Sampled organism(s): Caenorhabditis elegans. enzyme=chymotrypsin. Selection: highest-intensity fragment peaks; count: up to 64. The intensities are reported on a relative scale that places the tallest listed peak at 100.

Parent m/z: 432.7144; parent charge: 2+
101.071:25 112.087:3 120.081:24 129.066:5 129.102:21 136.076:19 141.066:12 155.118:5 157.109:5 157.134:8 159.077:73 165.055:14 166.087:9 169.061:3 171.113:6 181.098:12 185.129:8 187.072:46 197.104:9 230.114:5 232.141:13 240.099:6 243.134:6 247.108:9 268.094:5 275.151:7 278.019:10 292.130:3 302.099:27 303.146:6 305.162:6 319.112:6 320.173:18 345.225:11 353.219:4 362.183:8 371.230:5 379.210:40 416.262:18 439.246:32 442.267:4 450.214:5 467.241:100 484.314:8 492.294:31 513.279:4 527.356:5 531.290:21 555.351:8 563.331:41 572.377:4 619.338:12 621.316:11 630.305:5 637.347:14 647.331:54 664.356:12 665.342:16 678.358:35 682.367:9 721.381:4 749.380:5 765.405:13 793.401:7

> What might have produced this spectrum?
{"DADAIGRF": "confident"}

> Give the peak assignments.
a2 159.077 | b2 187.072 | y5 563.331 | y3 379.210 | y6 678.358 | y4 492.294 | b3 302.099 | immonium F 120.081 | y1 166.087 | y3-NH3 362.183 | y2-NH3 305.162 | immonium R-NH3 112.087 | b2-H2O 169.061

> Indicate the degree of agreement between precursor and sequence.
The computed m/z is 432.7141; the error is therefore +0.6 ppm.

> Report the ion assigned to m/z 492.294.
Ion y4 is the peak at m/z 492.294: the last 4 residues (IGRF), charge 1+.

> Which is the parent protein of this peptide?
Probable dolichyl-diphosphooligosaccharide--protein glycosyltransferase subunit 3 (ZK686.3, P34669), residues 151 to 158.